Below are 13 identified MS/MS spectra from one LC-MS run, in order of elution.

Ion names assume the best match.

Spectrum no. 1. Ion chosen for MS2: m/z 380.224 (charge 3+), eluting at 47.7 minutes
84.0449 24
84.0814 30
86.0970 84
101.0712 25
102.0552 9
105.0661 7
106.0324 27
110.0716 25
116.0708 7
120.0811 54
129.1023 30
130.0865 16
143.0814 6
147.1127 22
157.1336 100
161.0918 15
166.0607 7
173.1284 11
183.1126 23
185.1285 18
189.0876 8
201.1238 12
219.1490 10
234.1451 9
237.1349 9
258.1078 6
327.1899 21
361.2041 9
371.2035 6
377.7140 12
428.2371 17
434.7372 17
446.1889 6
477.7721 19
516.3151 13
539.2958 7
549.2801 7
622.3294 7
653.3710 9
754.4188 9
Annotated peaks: {"84.04": "imm Q-NH3", "84.08": "imm K-NH3", "86.10": "imm L/I", "101.07": "imm Q", "110.07": "imm H", "129.10": "y1-H2O", "130.09": "y1-NH3", "147.11": "y1", "157.13": "a2", "173.13": "internal VT-CO", "183.11": "internal VT-H2O", "185.13": "b2", "201.12": "internal VT", "327.19": "y6 2+", "377.71": "y7 2+", "428.24": "y8 2+", "477.77": "y9 2+", "516.32": "y5", "653.37": "y6", "754.42": "y7"}
Candidate: AIVTTHGALQK
Probability correct: 99%
Alternatives: none
Cleavages seen: 6 of 10
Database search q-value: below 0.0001

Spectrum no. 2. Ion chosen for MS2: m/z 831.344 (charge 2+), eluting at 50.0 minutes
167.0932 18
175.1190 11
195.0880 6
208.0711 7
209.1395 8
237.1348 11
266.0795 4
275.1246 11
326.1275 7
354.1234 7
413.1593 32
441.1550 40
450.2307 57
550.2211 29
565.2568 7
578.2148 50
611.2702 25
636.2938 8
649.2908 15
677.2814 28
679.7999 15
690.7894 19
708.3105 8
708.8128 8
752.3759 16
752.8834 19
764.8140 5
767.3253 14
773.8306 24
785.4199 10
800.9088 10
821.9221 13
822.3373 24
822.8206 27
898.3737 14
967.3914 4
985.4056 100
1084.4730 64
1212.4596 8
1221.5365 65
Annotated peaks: {"167.09": "internal GH-CO", "175.12": "y1", "195.09": "internal GH", "209.14": "internal HV-CO", "237.13": "internal HV", "275.12": "internal HH", "326.13": "internal MGH", "413.16": "a4", "441.16": "b4", "450.23": "y4", "550.22": "a5", "565.26": "y5", "578.21": "b5", "611.27": "y11 2+", "636.29": "y6", "649.29": "a6", "677.28": "b6", "679.80": "y12 2+", "708.31": "y13 2+", "708.81": "y13 2+ isotope", "773.83": "y14 2+", "822.34": "p-H2O 2+", "898.37": "y8", "967.39": "y9-H2O", "985.41": "y9", "1084.47": "y10", "1212.46": "b11", "1221.54": "y11"}
Candidate: DMGHHVSMMADSTSR
Probability correct: 99%
Alternatives: none
Cleavages seen: 11 of 14
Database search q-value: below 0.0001

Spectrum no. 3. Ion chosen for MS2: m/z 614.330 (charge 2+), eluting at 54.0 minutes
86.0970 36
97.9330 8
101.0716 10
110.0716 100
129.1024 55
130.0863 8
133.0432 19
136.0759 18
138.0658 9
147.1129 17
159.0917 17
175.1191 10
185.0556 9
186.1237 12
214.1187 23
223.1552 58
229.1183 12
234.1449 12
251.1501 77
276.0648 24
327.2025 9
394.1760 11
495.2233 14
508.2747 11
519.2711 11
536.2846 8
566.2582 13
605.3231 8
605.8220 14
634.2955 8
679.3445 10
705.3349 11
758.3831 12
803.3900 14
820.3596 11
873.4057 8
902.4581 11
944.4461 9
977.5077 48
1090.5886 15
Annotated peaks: {"86.10": "imm L/I", "101.07": "imm Q", "110.07": "imm H", "129.10": "y1-H2O", "130.09": "y1-NH3", "133.04": "imm C(cam)", "147.11": "y1", "223.16": "a2", "234.14": "y2", "251.15": "b2", "394.18": "y3", "495.22": "y4", "566.26": "y5", "605.32": "p-H2O 2+", "605.82": "p-NH3 2+", "679.34": "y6", "977.51": "y9", "1090.59": "y10"}
Candidate: HLGLQLATC[Carbamidomethyl]SK
Probability correct: 99%
Alternatives: none
Cleavages seen: 8 of 10
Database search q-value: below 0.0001

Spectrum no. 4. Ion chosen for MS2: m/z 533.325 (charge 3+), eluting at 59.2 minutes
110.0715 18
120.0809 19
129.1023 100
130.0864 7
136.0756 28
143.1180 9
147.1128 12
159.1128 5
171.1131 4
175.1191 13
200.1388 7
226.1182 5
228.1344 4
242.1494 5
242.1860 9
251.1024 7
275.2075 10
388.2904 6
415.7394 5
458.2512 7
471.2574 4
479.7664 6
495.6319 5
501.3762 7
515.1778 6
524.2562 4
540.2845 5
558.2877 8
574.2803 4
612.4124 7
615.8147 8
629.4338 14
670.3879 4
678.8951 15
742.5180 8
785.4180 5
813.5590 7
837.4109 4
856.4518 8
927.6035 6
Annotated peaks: {"129.10": "y1-H2O", "130.09": "y1-NH3", "147.11": "y1", "242.19": "b2", "275.21": "y2", "388.29": "y3", "495.63": "y14 3+", "501.38": "y4", "558.29": "b6", "612.41": "y5-NH3", "629.43": "y5", "670.39": "y13-NH3 2+", "678.90": "y13 2+", "742.52": "y6", "785.42": "b8", "813.56": "y7", "856.45": "b9", "927.60": "y8"}
Candidate: LKGSGDLNAIQIIKK
Probability correct: 99%
Alternatives: none
Cleavages seen: 11 of 14
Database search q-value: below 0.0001

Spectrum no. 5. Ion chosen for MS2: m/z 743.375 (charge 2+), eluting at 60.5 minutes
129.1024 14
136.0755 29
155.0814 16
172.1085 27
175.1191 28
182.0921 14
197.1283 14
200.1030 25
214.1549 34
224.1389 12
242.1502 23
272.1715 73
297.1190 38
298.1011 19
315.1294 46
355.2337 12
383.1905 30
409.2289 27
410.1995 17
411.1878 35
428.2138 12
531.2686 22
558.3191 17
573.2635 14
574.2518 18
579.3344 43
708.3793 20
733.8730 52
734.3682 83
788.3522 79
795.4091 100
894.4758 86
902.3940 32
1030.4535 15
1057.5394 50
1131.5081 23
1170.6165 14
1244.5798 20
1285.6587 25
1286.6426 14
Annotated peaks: {"175.12": "y1", "214.15": "a2", "224.14": "b2-H2O", "242.15": "b2", "355.23": "b3", "531.27": "y4", "734.37": "p-H2O 2+", "788.35": "y6", "902.39": "y7", "1030.45": "y8", "1131.51": "y9", "1244.58": "y10"}
Candidate: QLLTQNPC[Carbamidomethyl]PVC[Carbamidomethyl]R
Probability correct: 90%
Alternatives: none
Cleavages seen: 7 of 11
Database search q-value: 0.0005
Probably co-isolated: QADLYVSEGLHPR (2+, m/z 742.88): b2 200.10, y2 272.17, b3 315.13, y3 409.23, b4 428.21, y5 579.33, y6 708.38, y7 795.41, y8 894.48, y9 1057.54, y10 1170.62, y11 1285.66

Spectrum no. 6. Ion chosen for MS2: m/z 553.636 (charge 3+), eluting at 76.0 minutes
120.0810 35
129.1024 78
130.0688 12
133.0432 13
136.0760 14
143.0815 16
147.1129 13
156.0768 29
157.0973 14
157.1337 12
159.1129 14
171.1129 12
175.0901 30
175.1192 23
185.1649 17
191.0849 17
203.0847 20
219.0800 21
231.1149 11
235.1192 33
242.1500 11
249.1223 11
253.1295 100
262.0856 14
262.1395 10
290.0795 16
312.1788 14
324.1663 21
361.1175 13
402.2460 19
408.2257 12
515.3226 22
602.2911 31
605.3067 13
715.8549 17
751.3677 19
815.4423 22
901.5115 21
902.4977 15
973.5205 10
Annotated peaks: {"133.04": "a1", "175.12": "y1", "262.09": "a2", "290.08": "b2", "361.12": "b3", "402.25": "y4", "901.51": "y9"}
Candidate: C[Carbamidomethyl]EAVAVKGDTILAVGR
Probability correct: 90%
Alternatives: none
Cleavages seen: 5 of 15
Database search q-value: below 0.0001

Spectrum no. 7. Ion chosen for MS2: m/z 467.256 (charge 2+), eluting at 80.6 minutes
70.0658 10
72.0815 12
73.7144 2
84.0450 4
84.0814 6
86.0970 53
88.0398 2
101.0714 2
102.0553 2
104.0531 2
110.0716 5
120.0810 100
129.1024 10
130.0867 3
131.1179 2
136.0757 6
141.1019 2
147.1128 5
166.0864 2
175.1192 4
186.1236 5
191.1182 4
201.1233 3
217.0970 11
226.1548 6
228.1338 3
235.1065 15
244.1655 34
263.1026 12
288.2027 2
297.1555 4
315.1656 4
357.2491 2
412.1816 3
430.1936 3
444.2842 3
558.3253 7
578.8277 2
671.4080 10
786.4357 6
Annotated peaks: {"70.07": "imm P", "84.08": "imm K-NH3", "86.10": "imm L/I", "88.04": "imm D", "120.08": "imm F", "129.10": "y1-H2O", "130.09": "y1-NH3", "147.11": "y1", "201.12": "internal SL", "226.15": "y2-H2O", "228.13": "internal IN", "235.11": "a2", "244.17": "y2", "263.10": "b2", "297.16": "internal INS-H2O", "315.17": "internal INS", "357.25": "y3", "430.19": "internal DINS", "444.28": "y4", "558.33": "y5", "671.41": "y6", "786.44": "y7"}
Candidate: FDINSLPK
Probability correct: 99%
Alternatives: none
Cleavages seen: 7 of 7
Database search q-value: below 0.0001

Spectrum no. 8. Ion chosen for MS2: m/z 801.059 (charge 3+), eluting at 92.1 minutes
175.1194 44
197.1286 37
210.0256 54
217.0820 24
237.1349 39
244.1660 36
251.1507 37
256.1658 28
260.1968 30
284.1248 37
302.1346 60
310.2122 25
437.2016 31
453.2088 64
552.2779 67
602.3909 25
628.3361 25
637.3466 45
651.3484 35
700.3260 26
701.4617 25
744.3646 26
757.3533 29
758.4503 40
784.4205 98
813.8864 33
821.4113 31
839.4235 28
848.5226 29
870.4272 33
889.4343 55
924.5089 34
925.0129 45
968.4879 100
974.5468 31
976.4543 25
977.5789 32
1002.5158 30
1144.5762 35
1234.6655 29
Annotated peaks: {"175.12": "y1", "637.35": "y4", "700.33": "b12 2+", "744.36": "b6", "889.43": "y6", "1002.52": "y7"}
Candidate: RFPEVDMSQATHIHDWYLR
Probability correct: 90%
Alternatives: none
Cleavages seen: 5 of 18
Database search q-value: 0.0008

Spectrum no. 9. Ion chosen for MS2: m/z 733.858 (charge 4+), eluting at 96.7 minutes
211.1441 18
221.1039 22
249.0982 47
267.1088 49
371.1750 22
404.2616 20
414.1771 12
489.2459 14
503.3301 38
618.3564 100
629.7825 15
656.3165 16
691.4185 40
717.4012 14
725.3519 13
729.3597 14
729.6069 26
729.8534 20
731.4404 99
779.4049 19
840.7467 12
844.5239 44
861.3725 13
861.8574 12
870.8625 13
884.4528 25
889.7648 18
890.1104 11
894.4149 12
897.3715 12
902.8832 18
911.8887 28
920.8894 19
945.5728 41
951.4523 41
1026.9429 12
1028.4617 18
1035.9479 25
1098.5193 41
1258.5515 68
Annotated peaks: {"249.10": "b2-H2O", "267.11": "b2", "404.26": "y3", "414.18": "b3", "503.33": "y4", "618.36": "y5", "729.36": "p-H2O 4+", "729.61": "p-NH3 4+", "729.85": "p-NH3 4+ isotope", "731.44": "y6", "844.52": "y7", "861.37": "b15-H2O 2+", "884.45": "y15 2+", "897.37": "b8-H2O", "911.89": "b16-H2O 2+", "920.89": "b16 2+", "945.57": "y8", "1028.46": "b9", "1035.95": "b18-H2O 2+"}
Candidate: EHFDDTIGIHPTC[Carbamidomethyl]SETFTLLDVTKR
Probability correct: 90%
Alternatives: none
Cleavages seen: 11 of 24
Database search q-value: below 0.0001

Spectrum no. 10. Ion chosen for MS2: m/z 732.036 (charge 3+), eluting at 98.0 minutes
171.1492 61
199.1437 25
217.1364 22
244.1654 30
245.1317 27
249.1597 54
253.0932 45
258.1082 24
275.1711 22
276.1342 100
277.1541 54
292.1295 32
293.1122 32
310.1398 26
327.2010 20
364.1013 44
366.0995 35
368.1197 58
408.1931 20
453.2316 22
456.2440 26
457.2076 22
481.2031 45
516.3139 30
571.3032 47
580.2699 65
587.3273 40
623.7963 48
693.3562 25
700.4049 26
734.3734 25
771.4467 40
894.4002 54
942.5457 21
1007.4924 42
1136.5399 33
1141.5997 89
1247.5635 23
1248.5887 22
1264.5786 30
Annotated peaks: {"253.09": "b2", "275.17": "y3", "368.12": "b3", "481.20": "b4", "516.31": "y6", "571.30": "y11 2+", "580.27": "b5", "693.36": "b6", "1141.60": "y11"}
Candidate: DHDIVISC[Carbamidomethyl]LPYDLHGAIAGK
Probability correct: 90%
Alternatives: none
Cleavages seen: 8 of 19
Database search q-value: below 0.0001

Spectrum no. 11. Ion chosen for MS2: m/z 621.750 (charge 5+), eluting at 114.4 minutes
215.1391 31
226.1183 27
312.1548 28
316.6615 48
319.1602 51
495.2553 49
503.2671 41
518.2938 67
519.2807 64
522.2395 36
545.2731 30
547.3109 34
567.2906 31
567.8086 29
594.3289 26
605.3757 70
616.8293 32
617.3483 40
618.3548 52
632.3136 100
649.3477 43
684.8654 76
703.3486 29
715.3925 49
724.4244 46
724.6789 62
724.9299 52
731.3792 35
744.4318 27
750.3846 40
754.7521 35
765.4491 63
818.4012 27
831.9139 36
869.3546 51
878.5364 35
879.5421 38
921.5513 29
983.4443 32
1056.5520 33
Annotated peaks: {"316.66": "y5 2+", "495.26": "y4", "545.27": "b5", "547.31": "y14 3+", "594.33": "y10 2+", "617.35": "b11-NH3 2+", "618.35": "p-NH3 5+", "632.31": "y5", "715.39": "y12 2+", "731.38": "y6"}
Candidate: MADKVPRPIEISKPLIETLELVHSFNK
Probability correct: 90%
Alternatives: none
Cleavages seen: 7 of 26
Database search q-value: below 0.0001

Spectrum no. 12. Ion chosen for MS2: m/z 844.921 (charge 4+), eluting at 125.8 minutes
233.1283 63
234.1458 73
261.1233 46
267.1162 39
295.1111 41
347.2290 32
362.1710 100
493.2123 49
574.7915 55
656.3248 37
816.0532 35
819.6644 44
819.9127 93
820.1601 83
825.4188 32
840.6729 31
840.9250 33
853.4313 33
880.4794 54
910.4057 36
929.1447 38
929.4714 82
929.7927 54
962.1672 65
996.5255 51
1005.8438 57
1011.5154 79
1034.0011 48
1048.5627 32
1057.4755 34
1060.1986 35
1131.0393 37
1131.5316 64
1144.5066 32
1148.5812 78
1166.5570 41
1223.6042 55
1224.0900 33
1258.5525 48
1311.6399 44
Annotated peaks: {"233.13": "internal PY-CO", "234.15": "y2", "261.12": "internal PY", "267.12": "internal YM-CO", "295.11": "internal YM", "347.23": "y3", "362.17": "b3", "493.21": "b4", "574.79": "y10 2+", "656.32": "y11 2+", "819.66": "y30 4+", "819.91": "y30 4+ isotope", "820.16": "y30 4+ 2nd isotope", "825.42": "y15 2+", "840.67": "p-NH3 4+", "840.93": "p-NH3 4+ isotope", "853.43": "y24 3+", "880.48": "y8", "929.14": "y26 3+", "929.47": "y26 3+ isotope", "962.17": "y27 3+", "1005.84": "y28 3+", "1011.52": "y9", "1034.00": "y19 2+", "1060.20": "y29 3+", "1131.04": "y21 2+", "1131.53": "y21 2+ isotope", "1148.58": "y10", "1166.56": "y22 2+", "1311.64": "y11"}
Candidate: TPYMVNLLLAGHSSNEGPALYHMDYLAALSK
Probability correct: 99%
Alternatives: none
Cleavages seen: 16 of 30
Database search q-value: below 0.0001

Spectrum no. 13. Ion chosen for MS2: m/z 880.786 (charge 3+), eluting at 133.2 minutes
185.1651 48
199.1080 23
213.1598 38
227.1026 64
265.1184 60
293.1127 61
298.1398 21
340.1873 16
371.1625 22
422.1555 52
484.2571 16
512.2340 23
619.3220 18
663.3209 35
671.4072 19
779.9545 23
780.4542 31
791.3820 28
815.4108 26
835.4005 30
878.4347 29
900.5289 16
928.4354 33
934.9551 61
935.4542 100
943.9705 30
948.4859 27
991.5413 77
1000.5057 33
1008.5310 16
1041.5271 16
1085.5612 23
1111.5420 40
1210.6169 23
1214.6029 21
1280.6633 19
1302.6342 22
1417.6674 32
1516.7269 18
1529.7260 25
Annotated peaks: {"185.17": "a2", "213.16": "b2", "663.32": "y6", "791.38": "y7", "815.41": "y14 2+", "928.44": "y8", "934.96": "y16-H2O 2+", "935.45": "y16-NH3 2+", "943.97": "y16 2+", "1000.51": "y17 2+", "1041.53": "y9", "1085.56": "y19 2+", "1214.60": "y21 2+", "1302.63": "y11", "1417.67": "y12", "1516.73": "y13"}
Candidate: LVEEGLIQELVDFNLHQGTAQMR
Probability correct: 99%
Alternatives: none
Cleavages seen: 12 of 22
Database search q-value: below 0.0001

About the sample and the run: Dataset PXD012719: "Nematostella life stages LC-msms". The biological source of the sample is Nematostella vectensis. Peptides were produced with trypsin as the protease. Fragmentation: HCD; instrument: Q Exactive.